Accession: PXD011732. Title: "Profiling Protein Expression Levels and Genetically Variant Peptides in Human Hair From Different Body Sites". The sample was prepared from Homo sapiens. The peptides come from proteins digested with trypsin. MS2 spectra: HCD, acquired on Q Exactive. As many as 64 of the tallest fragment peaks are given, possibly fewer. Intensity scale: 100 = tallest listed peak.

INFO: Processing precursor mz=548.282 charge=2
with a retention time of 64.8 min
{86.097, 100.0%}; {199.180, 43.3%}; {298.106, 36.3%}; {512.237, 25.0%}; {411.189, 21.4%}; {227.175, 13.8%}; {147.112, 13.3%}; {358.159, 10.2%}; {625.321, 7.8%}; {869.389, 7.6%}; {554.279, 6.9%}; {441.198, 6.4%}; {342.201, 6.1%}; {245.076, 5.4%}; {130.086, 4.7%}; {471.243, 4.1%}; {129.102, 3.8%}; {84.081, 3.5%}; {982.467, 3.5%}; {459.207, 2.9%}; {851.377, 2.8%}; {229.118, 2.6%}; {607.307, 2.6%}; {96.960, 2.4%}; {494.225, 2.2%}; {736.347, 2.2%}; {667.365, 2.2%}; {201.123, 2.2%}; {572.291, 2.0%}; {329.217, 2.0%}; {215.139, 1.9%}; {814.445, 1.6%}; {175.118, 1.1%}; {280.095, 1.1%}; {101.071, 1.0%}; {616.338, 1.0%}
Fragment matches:
  147.112 y1 +K
  298.106 y2 +C[Trioxidation]
  411.189 y3 +L
  512.237 y4 +T
  625.321 y5 +L
  869.389 y7 +DE
  982.467 y8 +L
  227.175 b2 +IL
  342.201 b3 +D
  471.243 b4 +E
  129.102 y1-H2O
  130.086 y1-NH3
  280.095 y2-H2O
  494.225 y4-H2O
  607.307 y5-H2O
  736.347 y6-H2O
  851.377 y7-H2O
  667.365 b6-H2O
  199.180 a2
  201.123 LD-CO internal
  215.139 LT internal
  229.118 LD internal
  245.076 DE internal
  358.159 LDE internal
  459.207 DELT internal
  84.081 K-NH3 immonium
  86.097 L/I immonium
Putative IDs:
- ILDELTLC[Trioxidation]K (prob. 0.90)
Calculated mass: 1094.5529 Da
Intensity explained: 93%
Cleavages seen: 8 of 8
Precursor neutral mass: 1094.549 Da
Order not fixed by the main ion series: none